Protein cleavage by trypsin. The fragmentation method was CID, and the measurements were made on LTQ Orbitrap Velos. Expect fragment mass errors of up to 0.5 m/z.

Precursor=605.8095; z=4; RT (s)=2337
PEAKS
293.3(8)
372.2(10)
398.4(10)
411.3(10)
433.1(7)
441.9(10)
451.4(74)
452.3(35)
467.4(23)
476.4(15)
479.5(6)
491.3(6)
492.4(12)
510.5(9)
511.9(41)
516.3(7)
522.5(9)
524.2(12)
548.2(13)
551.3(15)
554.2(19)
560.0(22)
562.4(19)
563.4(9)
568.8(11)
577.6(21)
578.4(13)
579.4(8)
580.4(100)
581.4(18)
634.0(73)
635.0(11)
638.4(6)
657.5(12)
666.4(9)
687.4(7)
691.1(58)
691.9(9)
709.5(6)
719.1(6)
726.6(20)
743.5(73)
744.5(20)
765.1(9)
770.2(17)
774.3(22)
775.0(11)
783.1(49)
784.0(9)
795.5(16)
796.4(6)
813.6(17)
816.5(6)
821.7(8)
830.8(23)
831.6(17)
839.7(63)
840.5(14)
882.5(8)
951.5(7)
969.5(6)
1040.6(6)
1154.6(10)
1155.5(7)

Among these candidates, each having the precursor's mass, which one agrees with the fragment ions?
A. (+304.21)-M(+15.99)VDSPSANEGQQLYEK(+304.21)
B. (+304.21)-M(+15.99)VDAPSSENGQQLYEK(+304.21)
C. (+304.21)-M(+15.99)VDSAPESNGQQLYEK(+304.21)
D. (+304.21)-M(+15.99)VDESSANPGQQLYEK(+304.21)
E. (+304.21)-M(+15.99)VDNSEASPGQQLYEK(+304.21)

The answer is D, (+304.21)-M(+15.99)VDESSANPGQQLYEK(+304.21). The b and y ion matches total 8 for A, 8 for B, 8 for C, 18 for D and 10 for E.

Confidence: 99%
Peak identities: y1 = 451.4, y2 = 580.4, y3 = 743.5, y3++ = 372.2, y8++ = 634.0, y9++ = 691.1, y10++ = 726.6, y11++ = 770.2, y12++ = 813.6, b2 = 551.3, b3 = 666.4, b4 = 795.5, b5 = 882.5, b6 = 969.5, b7 = 1040.6, b8 = 1154.6, b11++ = 719.1, b12++ = 783.1, b13++ = 839.7, y2-H2O = 562.4, b6-H2O = 951.5, b8-H2O++ = 568.8, a3 = 638.4, y2 isotope = 581.4, y3 isotope = 744.5, b4 isotope = 796.4, b8 isotope = 1155.5